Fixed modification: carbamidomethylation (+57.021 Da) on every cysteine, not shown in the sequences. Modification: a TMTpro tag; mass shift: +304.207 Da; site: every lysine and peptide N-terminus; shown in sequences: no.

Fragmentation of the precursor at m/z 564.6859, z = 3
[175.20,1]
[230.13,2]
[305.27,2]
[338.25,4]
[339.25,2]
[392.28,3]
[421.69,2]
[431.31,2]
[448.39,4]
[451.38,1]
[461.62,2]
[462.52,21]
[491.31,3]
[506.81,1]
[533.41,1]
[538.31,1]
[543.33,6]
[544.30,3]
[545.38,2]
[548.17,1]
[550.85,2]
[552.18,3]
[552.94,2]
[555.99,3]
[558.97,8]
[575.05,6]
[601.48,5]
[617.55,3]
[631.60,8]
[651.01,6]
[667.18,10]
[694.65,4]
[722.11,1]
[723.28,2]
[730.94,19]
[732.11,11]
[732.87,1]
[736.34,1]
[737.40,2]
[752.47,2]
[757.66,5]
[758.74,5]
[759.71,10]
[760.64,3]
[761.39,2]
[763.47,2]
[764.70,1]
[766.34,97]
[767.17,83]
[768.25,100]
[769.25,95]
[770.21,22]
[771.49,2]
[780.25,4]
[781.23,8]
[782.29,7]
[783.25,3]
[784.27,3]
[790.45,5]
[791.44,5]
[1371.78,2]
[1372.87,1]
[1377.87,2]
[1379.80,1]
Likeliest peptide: SVKPQLAQGR (0.99)
Elemental formula: C62[13C]14H132N18[15N]4O20; Theoretical neutral mass: 1691.0339 Da; Intensity explained: 16%; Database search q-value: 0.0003; Neutral mass: 1691.036 Da; Residues whose order the peaks leave open: P4-Q5
Annotated peaks:
[175.20,1] = ?
[230.13,2] = ?
[305.27,2] = ?
[338.25,4] = ?
[339.25,2] = ?
[392.28,3] = b1
[421.69,2] = ?
[431.31,2] = y4
[448.39,4] = ?
[451.38,1] = ?
[461.62,2] = ?
[462.52,21] = b3^2
[491.31,3] = b2
[506.81,1] = ?
[533.41,1] = ?
[538.31,1] = ?
[543.33,6] = ?
[544.30,3] = ?
[545.38,2] = ?
[548.17,1] = ?
[550.85,2] = ?
[552.18,3] = ?
[552.94,2] = ?
[555.99,3] = ?
[558.97,8] = prec-H2O^3
[575.05,6] = b5^2
[601.48,5] = y8^2
[617.55,3] = ?
[631.60,8] = b6^2
[651.01,6] = y9^2
[667.18,10] = b7^2
[694.65,4] = ?
[722.11,1] = ?
[723.28,2] = ?
[730.94,19] = b8^2
[732.11,11] = ?
[732.87,1] = ?
[736.34,1] = ?
[737.40,2] = ?
[752.47,2] = ?
[757.66,5] = ?
[758.74,5] = ?
[759.71,10] = b9^2
[760.64,3] = ?
[761.39,2] = ?
[763.47,2] = ?
[764.70,1] = ?
[766.34,97] = ?
[767.17,83] = ?
[768.25,100] = ?
[769.25,95] = ?
[770.21,22] = ?
[771.49,2] = ?
[780.25,4] = ?
[781.23,8] = ?
[782.29,7] = ?
[783.25,3] = ?
[784.27,3] = ?
[790.45,5] = ?
[791.44,5] = ?
[1371.78,2] = ?
[1372.87,1] = ?
[1377.87,2] = ?
[1379.80,1] = ?

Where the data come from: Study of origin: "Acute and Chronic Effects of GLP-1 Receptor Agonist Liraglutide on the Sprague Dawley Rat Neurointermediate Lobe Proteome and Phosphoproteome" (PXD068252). The biological material was derived from Rattus norvegicus. Study of how the GLP-1 receptor agonist liraglutide changes the proteome and phosphoproteome of the rat neurointermediate lobe of the pituitary. Male and female rats received liraglutide or saline vehicle, either once (4 h) or daily for 14 days. Samples were TMT-labelled, pooled and fractionated. The sample: material: neurointermediate lobe of pituitary; strain: Sprague Dawley; fraction: 12. enzyme=trypsin. Instrument: Orbitrap Fusion Lumos, CID. Fragment masses are of low resolution, good to about 0.5 m/z.